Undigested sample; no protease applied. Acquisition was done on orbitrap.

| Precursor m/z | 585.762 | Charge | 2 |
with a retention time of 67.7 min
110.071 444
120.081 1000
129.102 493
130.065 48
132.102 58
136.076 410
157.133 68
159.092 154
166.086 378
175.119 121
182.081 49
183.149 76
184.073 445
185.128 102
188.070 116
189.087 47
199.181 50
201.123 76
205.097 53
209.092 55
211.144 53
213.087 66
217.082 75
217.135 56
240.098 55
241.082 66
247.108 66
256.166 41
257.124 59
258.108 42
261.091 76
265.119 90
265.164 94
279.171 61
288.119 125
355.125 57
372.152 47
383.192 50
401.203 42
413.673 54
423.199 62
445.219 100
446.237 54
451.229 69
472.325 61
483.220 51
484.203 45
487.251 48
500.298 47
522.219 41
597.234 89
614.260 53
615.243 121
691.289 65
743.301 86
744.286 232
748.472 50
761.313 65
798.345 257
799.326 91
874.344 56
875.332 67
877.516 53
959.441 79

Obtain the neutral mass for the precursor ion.
1169.509 Da, where the mass equals 2 times (m/z − 1.00728).

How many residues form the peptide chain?
9 residues in total.

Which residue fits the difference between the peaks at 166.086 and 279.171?
The separation is 113.085, consistent with leucine or isoleucine (L/I) at residue mass 113.084.

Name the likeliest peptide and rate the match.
{"QEDKMEMLF": 0.99}

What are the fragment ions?
m/z 120.081: immonium F
m/z 166.086: y(1)
m/z 240.098: b(2)-H2O
m/z 241.082: b(2)-NH3
m/z 258.108: b(2)
m/z 279.171: y(2)
m/z 355.125: b(3)-H2O
m/z 372.152: b(6)-H2O(2+)
m/z 483.220: b(4)-H2O
m/z 484.203: b(4)-NH3
m/z 614.260: b(5)-H2O
m/z 615.243: b(5)-NH3
m/z 743.301: b(6)-H2O
m/z 744.286: b(6)-NH3
m/z 761.313: b(6)
m/z 874.344: b(7)-H2O
m/z 875.332: b(7)-NH3

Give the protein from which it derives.
Protein transport protein Sec24C (SEC24C, P53992), residues 1054 to 1062.

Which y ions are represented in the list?
y1 and y2.